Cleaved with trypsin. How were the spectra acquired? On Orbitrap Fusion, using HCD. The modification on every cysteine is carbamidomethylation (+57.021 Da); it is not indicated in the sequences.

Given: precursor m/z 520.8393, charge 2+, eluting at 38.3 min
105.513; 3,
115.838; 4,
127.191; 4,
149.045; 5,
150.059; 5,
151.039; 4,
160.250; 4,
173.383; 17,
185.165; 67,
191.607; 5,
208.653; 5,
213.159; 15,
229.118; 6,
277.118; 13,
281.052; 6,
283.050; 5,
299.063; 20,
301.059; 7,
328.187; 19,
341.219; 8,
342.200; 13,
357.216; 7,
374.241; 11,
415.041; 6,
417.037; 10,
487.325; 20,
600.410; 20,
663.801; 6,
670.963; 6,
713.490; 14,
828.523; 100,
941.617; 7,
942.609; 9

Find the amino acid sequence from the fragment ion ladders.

Given a precursor m/z of 520.8393 and a charge of 2+, the neutral mass equals 1039.664 Da.

Series: y; read from: C-terminus; start: water plus a proton (19.018):
y ion 374.241: +355.223 = a gap (residues unknown)
y ion 487.325: +113.084 = L/I
y ion 600.410: +113.085 = L/I
y ion 713.490: +113.080 = L/I
y ion 828.523: +115.033 = D
y ion 941.617: +113.094 = L/I
Last y ion to MH+: 99.05 = V

b ladder, starting at 1.007 for a proton, read from the N-terminus:
b2 213.159: +212.152 = a gap that may be L/I + V (this step gives no order)
b3 328.187: +115.028 = D

These singly charged ions give only part of the sequence: VLDLLL[355.223 Da]. I and L are not distinguished.

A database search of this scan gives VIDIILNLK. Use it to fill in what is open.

NLK weighs 355.222, for the gap of 355.223.
Peptide mass: 1039.664 Da (calculated).

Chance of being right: 0.99
Ions assigned: 185.165 (a_2+), 213.159 (b_2+), 229.118 (internal-ID), 328.187 (b_3+), 341.219 (internal-ILN), 357.216 (y_3-NH3+), 374.241 (y_3+), 487.325 (y_4+), 600.410 (y_5+), 713.490 (y_6+), 828.523 (y_7+), 941.617 (y_8+)